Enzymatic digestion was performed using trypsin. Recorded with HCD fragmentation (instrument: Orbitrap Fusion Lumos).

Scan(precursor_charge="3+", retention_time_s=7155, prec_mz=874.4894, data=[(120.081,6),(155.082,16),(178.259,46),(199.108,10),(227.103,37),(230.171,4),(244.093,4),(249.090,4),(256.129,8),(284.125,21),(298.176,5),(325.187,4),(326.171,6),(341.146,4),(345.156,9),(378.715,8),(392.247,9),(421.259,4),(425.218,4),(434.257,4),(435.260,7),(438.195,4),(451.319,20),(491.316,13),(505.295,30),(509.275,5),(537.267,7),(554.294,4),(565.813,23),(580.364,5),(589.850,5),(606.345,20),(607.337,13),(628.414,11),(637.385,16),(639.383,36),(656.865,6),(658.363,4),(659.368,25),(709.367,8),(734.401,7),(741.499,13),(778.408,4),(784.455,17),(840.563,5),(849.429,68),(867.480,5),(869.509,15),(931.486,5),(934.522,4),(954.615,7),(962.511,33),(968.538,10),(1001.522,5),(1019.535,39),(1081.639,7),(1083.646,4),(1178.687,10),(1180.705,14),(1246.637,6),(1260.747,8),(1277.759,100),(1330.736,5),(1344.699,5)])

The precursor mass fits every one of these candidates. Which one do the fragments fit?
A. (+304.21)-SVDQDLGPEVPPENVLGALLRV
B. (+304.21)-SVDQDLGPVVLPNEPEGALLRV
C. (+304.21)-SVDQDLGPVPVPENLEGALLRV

It's A: (+304.21)-SVDQDLGPEVPPENVLGALLRV.

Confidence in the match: high, 99%
Ions assigned: 155.082 is int(GP), 199.108 is int(PE-28), 227.103 is int(PE), 244.093 is int(DQ), 284.125 is int(GPE), 326.171 is int(PEV), 341.146 is int(PEN), 392.247 is b1, 491.316 is b2, 537.267 is int(PPENV), 606.345 is b3, 628.414 is y6, 639.383 is y12^2, 734.401 is b4, 741.499 is y7, 840.563 is y8, 849.429 is b5, 934.522 is a6, 954.615 is y9, 962.511 is b6, 1001.522 is b7-18, 1019.535 is b7, 1083.646 is y10, 1180.705 is y11, 1277.759 is y12, 1344.699 is b10